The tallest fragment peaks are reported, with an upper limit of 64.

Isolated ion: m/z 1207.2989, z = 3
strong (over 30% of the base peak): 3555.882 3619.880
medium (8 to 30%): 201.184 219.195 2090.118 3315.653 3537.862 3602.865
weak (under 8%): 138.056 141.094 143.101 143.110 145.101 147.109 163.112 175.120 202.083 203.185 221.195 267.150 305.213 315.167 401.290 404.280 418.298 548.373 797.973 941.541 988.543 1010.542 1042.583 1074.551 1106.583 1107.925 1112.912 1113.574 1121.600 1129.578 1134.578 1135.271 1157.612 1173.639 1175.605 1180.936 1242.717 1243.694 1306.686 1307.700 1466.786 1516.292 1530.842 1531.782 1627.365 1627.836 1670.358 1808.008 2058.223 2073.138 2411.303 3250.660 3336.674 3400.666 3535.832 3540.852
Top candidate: NSLFEYQK[+304.2054]NNK[+304.2054]DSHSLTTNIM[+15.9949]EILR (0.90)
Modifications: an iTRAQ 8-plex tag on K8, an iTRAQ 8-plex tag on K11 and oxidation on M21; Molecular formula: C143[13C]14H255N43[15N]2O50S; Calculated monoisotopic mass: 3618.8926 Da; Intensity explained: 12%; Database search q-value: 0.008; Taxon: Homo sapiens; Precursor neutral mass: 3618.875 Da; Order not shown by the fragments: N1-S2, F4-D12, S13-H14, S15-L16, T17-E22
Annotation:
175.120,y1
202.083,b2
305.213,tag ion
315.167,b3
401.290,y3
941.541,y8-CH4SO
1106.583,y9
1157.612,b14²⁺
1242.717,y11-CH4SO
2090.118,b12
3315.653,b23-NH3

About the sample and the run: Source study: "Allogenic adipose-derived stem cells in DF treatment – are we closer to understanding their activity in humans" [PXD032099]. The sample was obtained from Homo sapiens. Sample conditions: material: wound scraping; clinical group: neuropathic diabetic foot ulcer. Digestion: trypsin. Tandem mass spectra were obtained on Q Exactive. Charge deconvolution was applied to those fragments whose charge was readable.